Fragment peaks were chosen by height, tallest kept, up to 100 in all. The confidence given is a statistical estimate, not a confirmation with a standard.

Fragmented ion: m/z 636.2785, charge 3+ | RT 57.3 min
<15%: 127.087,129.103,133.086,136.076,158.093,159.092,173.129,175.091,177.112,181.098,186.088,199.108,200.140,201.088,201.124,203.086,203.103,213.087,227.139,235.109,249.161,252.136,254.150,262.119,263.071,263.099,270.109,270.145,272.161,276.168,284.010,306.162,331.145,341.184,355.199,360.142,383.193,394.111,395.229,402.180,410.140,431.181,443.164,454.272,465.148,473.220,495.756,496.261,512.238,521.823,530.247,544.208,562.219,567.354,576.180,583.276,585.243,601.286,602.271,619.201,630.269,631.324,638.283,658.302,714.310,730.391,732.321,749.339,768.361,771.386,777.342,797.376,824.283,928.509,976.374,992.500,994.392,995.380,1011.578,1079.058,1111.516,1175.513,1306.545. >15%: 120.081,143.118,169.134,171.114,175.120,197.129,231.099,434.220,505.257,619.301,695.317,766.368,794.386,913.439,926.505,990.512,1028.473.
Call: GITEEAMM(+15.99)DFFNAQMR - secure
Theoretical neutral mass: 1905.8059 Da
Precursor mass error: +4.0 ppm
Share of listed intensity explained: 65%
Bonds covered: 13 of 15
From protein: Splicing factor U2AF 65 kDa subunit (U2AF2, P26368)
Position in protein: 159-174
Neutral mass: 1905.814 Da
Order taken from the database: G1-I2
Ions assigned: 175.120 (y1); 306.162 (y2); 434.220 (y3); 505.257 (y4); 619.301 (y5); 766.368 (y6); 913.439 (y7); 1028.473 (y8); 1175.513 (y9); 1306.545 (y10); 171.114 (b2); 272.161 (b3); 530.247 (b5); 601.286 (b6); 732.321 (b7); 994.392 (b9); 158.093 (y1-17); 602.271 (y5-17); 749.339 (y6-17); 254.150 (b3-18); 383.193 (b4-18); 512.238 (b5-18); 583.276 (b6-18); 714.310 (b7-18); 976.374 (b9-18); 143.118 (a2); 630.269 (parent-18(3+)); 175.091 (int AM-28); 186.088 (int NA); 201.088 (int EA); 203.086 (int AM); 203.103 (int TE-28); 213.087 (int TE-18); 231.099 (int TE); 262.119 (int FN); 263.071 (int M(+15.99)D); 331.145 (int AQM); 360.142 (int TEE); 394.111 (int MM(+15.99)D); 410.140 (int M(+15.99)DF); 431.181 (int TEEA); 465.148 (int AMM(+15.99)D); 120.081 (imm F)

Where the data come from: Source organism: Homo sapiens. Fragmentation: HCD.